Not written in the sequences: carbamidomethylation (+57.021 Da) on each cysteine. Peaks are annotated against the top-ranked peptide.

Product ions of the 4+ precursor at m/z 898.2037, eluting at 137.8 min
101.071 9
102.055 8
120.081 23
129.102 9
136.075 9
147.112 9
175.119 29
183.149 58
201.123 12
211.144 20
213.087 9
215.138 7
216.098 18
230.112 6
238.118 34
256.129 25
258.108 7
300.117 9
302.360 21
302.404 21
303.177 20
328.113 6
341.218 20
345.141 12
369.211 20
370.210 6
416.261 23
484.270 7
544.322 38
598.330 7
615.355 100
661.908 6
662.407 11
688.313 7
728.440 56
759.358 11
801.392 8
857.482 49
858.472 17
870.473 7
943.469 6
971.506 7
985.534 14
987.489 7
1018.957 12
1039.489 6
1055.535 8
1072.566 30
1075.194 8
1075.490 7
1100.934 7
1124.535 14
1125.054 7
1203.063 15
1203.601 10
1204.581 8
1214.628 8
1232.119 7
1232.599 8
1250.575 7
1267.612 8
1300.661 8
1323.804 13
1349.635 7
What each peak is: y5 615.36, int PI-CO 183.15, y6 728.44, y7 857.48, y4 544.32, b3-H2O 238.12, y9 1072.57, y1 175.12, b3 256.13, immonium F 120.08, y3 416.26, int PI 211.14, a4 341.22, y2 303.18, b4 369.21, int SQ 216.10, y7 13C 858.47, b24^2+ 1203.06, y8 985.53, int SQE 345.14, int IS 201.12, immonium Q 101.07, int PD 213.09, int PDS 300.12, y11 1300.66, y23^2+ 1267.61, y9-NH3 1055.54, immonium E 102.06, int TL 215.14, int QE 258.11, y8-H2O^2+ 484.27, y22^2+ 1232.12, y17^2+ 971.51, y5-NH3 598.33, int QLQ 370.21, int QE-CO 230.11
Peptide: GTPIPDSSSTLASGEFTGVKELDDISQEIAQLQR 0.99
Elemental formula: C153H249N41O58 | Theoretical neutral mass: 3588.7795 Da | Precursor mass error: +1.7 ppm | Backbone bonds with an ion: 16 of 33 | Taxon: Mus musculus | Residues the ladder does not order: G1-P3, P5-L11, S13-T17, G18-D23

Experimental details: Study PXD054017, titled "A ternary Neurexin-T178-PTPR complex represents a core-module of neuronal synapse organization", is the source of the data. Organisms in this study: Mus musculus and Rattus norvegicus. Sample details: material: brain membrane fraction; treatment: none (input membranes); method: Q Exactive HF-X, HCD top25. Digestion was done with trypsin. MS2 fragmentation method: HCD.